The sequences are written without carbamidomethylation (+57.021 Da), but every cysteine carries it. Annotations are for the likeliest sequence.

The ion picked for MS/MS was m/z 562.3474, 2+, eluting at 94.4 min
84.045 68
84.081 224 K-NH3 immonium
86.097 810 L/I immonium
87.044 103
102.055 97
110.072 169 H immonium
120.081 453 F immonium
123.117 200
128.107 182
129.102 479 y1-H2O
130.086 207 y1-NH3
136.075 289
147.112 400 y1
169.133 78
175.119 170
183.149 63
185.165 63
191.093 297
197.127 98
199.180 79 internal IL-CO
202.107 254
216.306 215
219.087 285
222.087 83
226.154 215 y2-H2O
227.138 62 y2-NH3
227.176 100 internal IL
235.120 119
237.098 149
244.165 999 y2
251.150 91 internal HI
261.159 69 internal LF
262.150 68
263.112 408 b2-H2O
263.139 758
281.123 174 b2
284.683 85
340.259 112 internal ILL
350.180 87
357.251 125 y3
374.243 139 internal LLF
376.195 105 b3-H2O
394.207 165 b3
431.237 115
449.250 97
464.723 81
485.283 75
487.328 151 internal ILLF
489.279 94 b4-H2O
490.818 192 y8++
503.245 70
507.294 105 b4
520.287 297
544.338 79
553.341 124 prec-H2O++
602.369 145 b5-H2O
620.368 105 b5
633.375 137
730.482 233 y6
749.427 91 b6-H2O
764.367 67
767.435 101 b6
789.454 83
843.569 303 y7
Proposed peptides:
* [Acetyl]-THILLFLPK | 90%
Modifications: acetylation on the N-terminus | Monoisotopic mass: 1122.6801 Da | Precursor mass error: +0.1 ppm | Explained intensity: 60% | Cleavages seen: 8 of 8 | Source protein: Protein disulfide-isomerase (P4hb, P09103) | Protein positions: 257-265 | Measured neutral mass: 1122.680 Da | Stretches of unproven order: none

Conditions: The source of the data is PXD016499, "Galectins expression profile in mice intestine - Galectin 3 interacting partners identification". Sample source (organism): Mus musculus. Sample conditions: strain: C57BL/6; material: jejunum enterocytes. The proteins underwent trypsin digestion. Note that fragmentation was by HCD.